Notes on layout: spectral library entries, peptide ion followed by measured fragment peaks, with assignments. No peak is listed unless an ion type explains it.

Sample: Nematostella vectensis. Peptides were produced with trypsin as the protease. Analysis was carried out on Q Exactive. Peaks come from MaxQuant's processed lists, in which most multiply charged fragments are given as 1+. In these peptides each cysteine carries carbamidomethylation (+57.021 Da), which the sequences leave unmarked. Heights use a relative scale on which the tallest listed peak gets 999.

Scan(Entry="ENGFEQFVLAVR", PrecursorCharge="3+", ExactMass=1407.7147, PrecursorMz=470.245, mzs=np.array([120.081, 158.093, 175.119, 274.188, 345.222, 360.229, 458.309, 557.375, 704.449]), intensities=np.array([999, 80, 460, 59, 363, 61, 823, 377, 75]), assignment=["imm F", "y1-17", "y1", "y2", "y3", "int(FVL)", "y4", "y5", "y6"])
Match confidence: secure, 99%

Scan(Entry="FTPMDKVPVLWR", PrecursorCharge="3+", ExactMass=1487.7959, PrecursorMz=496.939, mzs=np.array([104.053, 120.081, 159.091, 175.119, 221.128, 249.123, 344.128, 346.176, 361.196, 472.222, 474.288, 571.291, 573.352, 670.403, 769.474, 897.561, 1012.603, 1240.689]), intensities=np.array([63, 520, 61, 93, 301, 119, 100, 171, 58, 163, 134, 119, 62, 999, 116, 39, 84, 258]), assignment=["imm M", "imm F", "imm W", "y1", "a2", "b2", "int(PMD)", "b3", "y2", "int(PMDK)", "y3", "int(PMDKV)", "y4", "y5", "y6", "y7", "y8", "y10"])
Match confidence: secure, 99%